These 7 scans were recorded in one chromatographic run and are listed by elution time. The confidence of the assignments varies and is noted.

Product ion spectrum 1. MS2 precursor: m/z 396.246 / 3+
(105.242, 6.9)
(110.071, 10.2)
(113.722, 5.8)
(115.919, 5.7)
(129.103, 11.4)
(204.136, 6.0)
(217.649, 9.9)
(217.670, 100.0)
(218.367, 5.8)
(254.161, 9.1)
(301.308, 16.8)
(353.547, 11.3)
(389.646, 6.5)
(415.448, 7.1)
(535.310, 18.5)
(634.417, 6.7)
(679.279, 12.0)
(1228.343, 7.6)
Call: unidentified

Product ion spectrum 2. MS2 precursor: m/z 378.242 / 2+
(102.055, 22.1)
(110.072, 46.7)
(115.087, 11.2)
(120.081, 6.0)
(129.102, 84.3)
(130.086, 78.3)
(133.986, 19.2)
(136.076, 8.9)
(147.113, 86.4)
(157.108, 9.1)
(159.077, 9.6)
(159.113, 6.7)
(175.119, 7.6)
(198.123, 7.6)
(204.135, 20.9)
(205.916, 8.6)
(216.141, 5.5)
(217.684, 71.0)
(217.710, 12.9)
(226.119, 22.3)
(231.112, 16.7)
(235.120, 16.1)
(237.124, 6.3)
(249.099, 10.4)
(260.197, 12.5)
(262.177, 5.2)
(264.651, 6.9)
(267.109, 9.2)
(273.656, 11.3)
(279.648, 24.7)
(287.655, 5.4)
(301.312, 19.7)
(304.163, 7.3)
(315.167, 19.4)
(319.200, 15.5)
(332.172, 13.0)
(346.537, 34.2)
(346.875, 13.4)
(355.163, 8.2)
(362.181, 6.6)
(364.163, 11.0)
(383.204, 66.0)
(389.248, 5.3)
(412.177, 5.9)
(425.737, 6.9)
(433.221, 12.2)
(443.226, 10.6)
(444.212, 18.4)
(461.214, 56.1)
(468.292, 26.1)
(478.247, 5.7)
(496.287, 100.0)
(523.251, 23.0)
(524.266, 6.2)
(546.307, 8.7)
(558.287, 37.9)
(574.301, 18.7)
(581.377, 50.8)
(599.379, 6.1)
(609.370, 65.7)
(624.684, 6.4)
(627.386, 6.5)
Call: unassigned

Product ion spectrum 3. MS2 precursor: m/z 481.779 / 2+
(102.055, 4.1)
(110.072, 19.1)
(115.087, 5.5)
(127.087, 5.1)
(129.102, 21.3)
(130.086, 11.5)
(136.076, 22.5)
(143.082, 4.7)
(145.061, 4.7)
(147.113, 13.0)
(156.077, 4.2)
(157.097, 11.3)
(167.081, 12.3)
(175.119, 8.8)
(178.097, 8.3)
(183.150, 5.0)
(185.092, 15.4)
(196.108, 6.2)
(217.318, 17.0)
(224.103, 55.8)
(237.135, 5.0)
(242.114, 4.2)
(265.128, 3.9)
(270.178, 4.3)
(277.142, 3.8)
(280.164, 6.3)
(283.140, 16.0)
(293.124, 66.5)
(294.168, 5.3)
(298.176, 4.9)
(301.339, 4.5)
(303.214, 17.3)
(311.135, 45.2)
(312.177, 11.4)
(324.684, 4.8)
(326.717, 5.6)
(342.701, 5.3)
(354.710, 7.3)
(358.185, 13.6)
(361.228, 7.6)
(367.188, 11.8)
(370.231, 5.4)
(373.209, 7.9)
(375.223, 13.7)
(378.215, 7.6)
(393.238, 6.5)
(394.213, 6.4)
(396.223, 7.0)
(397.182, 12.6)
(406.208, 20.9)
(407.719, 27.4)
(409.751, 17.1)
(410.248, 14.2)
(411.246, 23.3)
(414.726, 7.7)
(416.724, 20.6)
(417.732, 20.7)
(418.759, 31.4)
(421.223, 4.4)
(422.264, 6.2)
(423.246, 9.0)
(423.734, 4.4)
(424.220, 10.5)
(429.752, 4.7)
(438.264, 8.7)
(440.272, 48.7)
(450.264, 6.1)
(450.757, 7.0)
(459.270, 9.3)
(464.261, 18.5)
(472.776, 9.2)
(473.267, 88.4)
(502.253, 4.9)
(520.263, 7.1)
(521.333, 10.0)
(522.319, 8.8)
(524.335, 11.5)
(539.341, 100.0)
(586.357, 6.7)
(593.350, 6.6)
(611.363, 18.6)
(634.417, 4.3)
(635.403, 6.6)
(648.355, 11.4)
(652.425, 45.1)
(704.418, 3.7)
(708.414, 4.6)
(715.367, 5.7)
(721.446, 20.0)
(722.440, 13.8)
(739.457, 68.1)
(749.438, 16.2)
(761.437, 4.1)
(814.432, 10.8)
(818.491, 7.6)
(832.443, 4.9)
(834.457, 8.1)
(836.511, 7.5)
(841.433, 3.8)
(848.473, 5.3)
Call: unidentified

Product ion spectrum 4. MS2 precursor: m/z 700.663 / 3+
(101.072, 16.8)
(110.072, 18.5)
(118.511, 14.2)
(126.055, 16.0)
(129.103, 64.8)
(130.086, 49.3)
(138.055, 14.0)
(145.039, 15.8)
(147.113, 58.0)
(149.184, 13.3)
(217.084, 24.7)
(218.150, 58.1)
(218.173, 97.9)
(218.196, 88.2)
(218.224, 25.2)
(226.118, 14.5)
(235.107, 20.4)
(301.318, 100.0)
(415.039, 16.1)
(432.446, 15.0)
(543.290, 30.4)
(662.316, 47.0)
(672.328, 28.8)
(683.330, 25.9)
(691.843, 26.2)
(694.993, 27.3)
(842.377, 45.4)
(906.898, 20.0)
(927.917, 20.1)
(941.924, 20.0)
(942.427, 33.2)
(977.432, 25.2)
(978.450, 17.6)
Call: no peptide assigned

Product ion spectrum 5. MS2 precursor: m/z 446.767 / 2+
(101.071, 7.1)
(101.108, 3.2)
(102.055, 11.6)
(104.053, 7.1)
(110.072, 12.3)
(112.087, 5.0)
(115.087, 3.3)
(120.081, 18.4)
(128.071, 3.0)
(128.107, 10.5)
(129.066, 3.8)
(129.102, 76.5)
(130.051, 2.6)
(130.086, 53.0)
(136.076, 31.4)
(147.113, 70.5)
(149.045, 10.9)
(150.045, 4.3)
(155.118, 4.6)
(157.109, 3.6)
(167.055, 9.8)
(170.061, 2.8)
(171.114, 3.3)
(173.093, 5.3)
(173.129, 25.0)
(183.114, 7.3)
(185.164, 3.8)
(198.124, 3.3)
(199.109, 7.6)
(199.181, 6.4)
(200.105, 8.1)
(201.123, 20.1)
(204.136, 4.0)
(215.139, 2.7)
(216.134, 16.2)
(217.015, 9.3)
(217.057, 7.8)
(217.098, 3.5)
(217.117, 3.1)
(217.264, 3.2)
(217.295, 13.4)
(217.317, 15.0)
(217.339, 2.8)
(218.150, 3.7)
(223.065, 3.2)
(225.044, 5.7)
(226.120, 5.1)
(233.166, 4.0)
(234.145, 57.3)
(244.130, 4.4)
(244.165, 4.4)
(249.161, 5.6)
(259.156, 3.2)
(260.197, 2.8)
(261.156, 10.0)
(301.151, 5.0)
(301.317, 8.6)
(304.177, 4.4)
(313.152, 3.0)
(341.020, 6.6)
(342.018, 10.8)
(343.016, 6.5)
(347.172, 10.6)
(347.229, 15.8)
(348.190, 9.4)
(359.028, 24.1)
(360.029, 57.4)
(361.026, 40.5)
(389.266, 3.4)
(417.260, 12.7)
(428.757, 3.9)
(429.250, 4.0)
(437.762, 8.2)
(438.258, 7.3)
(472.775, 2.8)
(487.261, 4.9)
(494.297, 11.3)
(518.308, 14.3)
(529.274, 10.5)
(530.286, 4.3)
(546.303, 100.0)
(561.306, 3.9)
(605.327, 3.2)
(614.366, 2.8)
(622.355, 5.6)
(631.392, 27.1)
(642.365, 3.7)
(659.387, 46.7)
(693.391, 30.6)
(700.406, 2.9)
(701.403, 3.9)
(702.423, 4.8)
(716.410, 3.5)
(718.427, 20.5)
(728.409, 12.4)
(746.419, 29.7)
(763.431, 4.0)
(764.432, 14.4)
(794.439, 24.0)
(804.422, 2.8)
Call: RFLELSK
Conf.: more likely than not, 75%
Could also be: none in contention
Ions assigned: y1 = 147.113 | y2 = 234.145 | y3 = 347.229 | b2 = 304.177 | b3 = 417.260 | b4 = 546.303 | b5 = 659.387 | b6 = 746.419 | y1-H2O = 129.102 | y1-NH3 = 130.086 | y2-H2O = 216.134 | y2-NH3 = 217.117 | b4-NH3 = 529.274 | b5-NH3 = 642.365 | b6-H2O = 728.409 | a3 = 389.266 | a4 = 518.308 | a5 = 631.392 | a6 = 718.427 | prec-H2O²⁺ = 437.762 | prec-NH3²⁺ = 438.258 | Imm-K = 101.108 | Imm-E = 102.055 | Imm-R-NH3 = 112.087 | Imm-F = 120.081

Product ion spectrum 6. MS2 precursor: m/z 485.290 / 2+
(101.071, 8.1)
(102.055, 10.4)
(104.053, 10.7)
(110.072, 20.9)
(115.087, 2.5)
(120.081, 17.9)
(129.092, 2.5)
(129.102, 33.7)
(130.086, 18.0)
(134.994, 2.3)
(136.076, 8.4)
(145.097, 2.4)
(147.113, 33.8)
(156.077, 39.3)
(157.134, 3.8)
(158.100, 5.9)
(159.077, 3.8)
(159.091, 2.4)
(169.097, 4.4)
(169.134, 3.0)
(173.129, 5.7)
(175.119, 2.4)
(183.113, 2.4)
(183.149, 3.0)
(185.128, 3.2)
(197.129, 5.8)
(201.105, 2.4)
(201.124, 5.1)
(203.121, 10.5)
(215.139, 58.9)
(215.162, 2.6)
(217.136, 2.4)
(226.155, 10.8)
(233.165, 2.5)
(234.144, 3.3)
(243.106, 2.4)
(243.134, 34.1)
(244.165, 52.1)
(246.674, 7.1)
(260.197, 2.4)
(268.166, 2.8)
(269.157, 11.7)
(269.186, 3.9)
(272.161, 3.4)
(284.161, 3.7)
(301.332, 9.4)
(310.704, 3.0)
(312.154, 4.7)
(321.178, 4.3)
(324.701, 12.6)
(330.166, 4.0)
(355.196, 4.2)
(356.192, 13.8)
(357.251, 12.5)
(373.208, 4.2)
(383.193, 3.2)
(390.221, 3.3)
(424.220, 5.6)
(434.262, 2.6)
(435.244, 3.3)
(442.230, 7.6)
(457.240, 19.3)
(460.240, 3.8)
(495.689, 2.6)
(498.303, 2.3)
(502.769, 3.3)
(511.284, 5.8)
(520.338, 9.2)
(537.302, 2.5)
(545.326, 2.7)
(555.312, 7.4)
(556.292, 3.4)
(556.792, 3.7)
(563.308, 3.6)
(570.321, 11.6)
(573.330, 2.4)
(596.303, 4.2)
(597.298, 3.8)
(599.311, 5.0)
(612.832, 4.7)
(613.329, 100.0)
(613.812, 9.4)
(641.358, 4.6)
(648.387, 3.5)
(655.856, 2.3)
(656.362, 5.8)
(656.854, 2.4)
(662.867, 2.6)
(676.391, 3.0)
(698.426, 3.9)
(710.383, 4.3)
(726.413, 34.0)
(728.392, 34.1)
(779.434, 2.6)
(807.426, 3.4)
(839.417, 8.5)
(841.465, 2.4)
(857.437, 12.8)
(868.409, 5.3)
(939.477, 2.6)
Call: RDIIDIPK
Conf.: about even, 40%
Could also be: none in contention
Ions assigned: y1 = 147.113 | y2 = 244.165 | y3 = 357.251 | b4 = 498.303 | b5 = 613.329 | b6 = 726.413 | y1-H2O = 129.102 | y1-NH3 = 130.086 | y2-H2O = 226.155 | b5-NH3 = 596.303 | b6-NH3²⁺ = 355.196
Looks chimeric with: LRLHQMIELSSK (3+, m/z 485.61): y2 = 234.144 | y3 = 321.178 | y4 = 434.262 | b4 = 520.338 | y6 = 676.391 | b6 = 779.434 | y7 = 807.426

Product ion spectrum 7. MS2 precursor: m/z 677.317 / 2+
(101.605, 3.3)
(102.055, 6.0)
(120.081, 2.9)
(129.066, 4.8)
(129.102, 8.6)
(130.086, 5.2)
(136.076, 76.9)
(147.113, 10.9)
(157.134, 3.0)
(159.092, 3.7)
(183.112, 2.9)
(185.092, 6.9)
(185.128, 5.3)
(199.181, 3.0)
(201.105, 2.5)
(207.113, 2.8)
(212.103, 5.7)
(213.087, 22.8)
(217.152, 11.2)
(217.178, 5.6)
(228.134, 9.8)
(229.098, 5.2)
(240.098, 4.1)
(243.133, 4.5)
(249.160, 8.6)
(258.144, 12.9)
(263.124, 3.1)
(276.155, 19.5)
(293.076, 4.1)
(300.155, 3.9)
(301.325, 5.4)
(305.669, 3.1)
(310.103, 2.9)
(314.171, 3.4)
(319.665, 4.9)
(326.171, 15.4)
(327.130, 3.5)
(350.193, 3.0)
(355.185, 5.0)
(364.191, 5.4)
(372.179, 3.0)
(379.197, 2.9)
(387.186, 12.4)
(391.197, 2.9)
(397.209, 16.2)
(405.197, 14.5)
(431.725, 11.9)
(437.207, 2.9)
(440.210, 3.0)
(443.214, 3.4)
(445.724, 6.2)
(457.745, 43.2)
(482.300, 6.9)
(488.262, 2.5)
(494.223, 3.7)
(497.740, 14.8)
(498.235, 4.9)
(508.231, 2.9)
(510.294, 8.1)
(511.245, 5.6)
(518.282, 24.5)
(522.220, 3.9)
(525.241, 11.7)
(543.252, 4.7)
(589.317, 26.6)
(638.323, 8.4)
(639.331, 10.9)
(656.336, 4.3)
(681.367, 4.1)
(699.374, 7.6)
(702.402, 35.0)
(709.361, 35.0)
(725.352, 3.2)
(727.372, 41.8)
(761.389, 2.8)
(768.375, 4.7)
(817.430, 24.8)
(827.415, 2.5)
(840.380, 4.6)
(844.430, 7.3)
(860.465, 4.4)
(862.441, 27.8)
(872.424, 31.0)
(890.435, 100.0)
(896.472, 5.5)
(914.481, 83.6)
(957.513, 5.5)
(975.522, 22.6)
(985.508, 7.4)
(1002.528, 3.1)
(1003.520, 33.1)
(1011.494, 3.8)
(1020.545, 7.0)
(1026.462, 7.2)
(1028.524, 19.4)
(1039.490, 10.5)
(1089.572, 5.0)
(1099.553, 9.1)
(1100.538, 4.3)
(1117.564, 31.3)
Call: no confident match
Some peaks fit a peptide that may have been co-isolated: EQERLAYINPDLALEEK (3+, m/z 677.69): y1 = 147.113 | y2 = 276.155 | y3 = 405.197 | y4 = 518.282 | b4 = 543.252 | y5 = 589.317 | b5 = 656.336 | y6 = 702.402 | b6 = 727.372 | y7 = 817.430 | b7 = 890.435 | y8 = 914.481 | b8 = 1003.520 | y9 = 1028.524 | b9 = 1117.564

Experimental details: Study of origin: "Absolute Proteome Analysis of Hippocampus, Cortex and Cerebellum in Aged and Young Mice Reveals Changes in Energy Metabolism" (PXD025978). Sampled organism(s): Mus musculus. Experimental condition: strain: C57BL/10J; extract: SDS lysate, MED FASP LysC and trypsin digest. The proteins were cleaved with trypsin. Instrument = Q Exactive HF; fragmentation = HCD.